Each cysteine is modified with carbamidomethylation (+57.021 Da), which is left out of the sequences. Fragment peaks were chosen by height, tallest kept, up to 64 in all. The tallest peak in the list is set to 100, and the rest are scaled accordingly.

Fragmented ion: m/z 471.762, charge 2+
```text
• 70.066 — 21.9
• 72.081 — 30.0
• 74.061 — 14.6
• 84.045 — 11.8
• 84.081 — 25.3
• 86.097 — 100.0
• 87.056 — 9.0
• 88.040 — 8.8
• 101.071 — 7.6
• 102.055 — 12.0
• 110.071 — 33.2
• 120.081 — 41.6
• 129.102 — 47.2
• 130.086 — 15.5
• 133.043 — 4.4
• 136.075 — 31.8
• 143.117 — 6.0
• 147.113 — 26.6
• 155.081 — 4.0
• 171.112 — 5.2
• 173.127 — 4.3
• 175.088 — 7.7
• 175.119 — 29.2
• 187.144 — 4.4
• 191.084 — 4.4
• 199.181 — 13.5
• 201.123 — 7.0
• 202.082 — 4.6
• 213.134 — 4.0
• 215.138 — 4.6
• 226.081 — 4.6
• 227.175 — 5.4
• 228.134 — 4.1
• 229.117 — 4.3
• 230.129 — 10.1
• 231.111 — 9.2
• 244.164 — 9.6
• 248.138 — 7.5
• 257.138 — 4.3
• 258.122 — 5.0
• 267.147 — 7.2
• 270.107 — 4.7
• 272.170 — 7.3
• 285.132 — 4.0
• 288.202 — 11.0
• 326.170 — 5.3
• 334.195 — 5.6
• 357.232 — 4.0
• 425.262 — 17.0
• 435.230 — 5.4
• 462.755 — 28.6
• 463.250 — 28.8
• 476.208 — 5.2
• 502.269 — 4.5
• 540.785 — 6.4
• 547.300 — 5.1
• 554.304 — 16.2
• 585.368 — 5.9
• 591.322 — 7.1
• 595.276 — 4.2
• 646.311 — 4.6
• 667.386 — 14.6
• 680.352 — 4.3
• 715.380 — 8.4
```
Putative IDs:
- QFLEHLR: 99%
Mods: none; Share of listed intensity explained: 45%; Cleavages seen: 5 of 6; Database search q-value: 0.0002; Measured neutral mass: 941.509 Da; Order not fixed by the main ion series: Q1-F2
Assigned peaks:
```text
• 70.066 — 21.9 <?>
• 72.081 — 30.0 <?>
• 74.061 — 14.6 <?>
• 84.045 — 11.8 <E-H2O immonium>
• 84.081 — 25.3 <?>
• 86.097 — 100.0 <L/I immonium>
• 87.056 — 9.0 <?>
• 88.040 — 8.8 <?>
• 101.071 — 7.6 <a1>
• 102.055 — 12.0 <E immonium>
• 110.071 — 33.2 <H immonium>
• 120.081 — 41.6 <F immonium>
• 129.102 — 47.2 <?>
• 130.086 — 15.5 <?>
• 133.043 — 4.4 <?>
• 136.075 — 31.8 <?>
• 143.117 — 6.0 <?>
• 147.113 — 26.6 <?>
• 155.081 — 4.0 <?>
• 171.112 — 5.2 <?>
• 173.127 — 4.3 <?>
• 175.088 — 7.7 <?>
• 175.119 — 29.2 <y1>
• 187.144 — 4.4 <?>
• 191.084 — 4.4 <?>
• 199.181 — 13.5 <?>
• 201.123 — 7.0 <?>
• 202.082 — 4.6 <?>
• 213.134 — 4.0 <?>
• 215.138 — 4.6 <?>
• 226.081 — 4.6 <?>
• 227.175 — 5.4 <?>
• 228.134 — 4.1 <?>
• 229.117 — 4.3 <?>
• 230.129 — 10.1 <?>
• 231.111 — 9.2 <?>
• 244.164 — 9.6 <?>
• 248.138 — 7.5 <a2>
• 257.138 — 4.3 <?>
• 258.122 — 5.0 <b2-H2O>
• 267.147 — 7.2 <?>
• 270.107 — 4.7 <?>
• 272.170 — 7.3 <?>
• 285.132 — 4.0 <?>
• 288.202 — 11.0 <y2>
• 326.170 — 5.3 <?>
• 334.195 — 5.6 <y5 2+>
• 357.232 — 4.0 <?>
• 425.262 — 17.0 <y3>
• 435.230 — 5.4 <?>
• 462.755 — 28.6 <precursor-H2O 2+>
• 463.250 — 28.8 <precursor-NH3 2+>
• 476.208 — 5.2 <?>
• 502.269 — 4.5 <?>
• 540.785 — 6.4 <?>
• 547.300 — 5.1 <?>
• 554.304 — 16.2 <y4>
• 585.368 — 5.9 <?>
• 591.322 — 7.1 <?>
• 595.276 — 4.2 <?>
• 646.311 — 4.6 <?>
• 667.386 — 14.6 <y5>
• 680.352 — 4.3 <?>
• 715.380 — 8.4 <?>
```

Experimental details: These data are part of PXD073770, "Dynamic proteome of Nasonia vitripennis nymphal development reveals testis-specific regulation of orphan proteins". The sample under study is from Nasonia vitripennis. Digestion enzyme: trypsin. Source instrument: Q Exactive HF.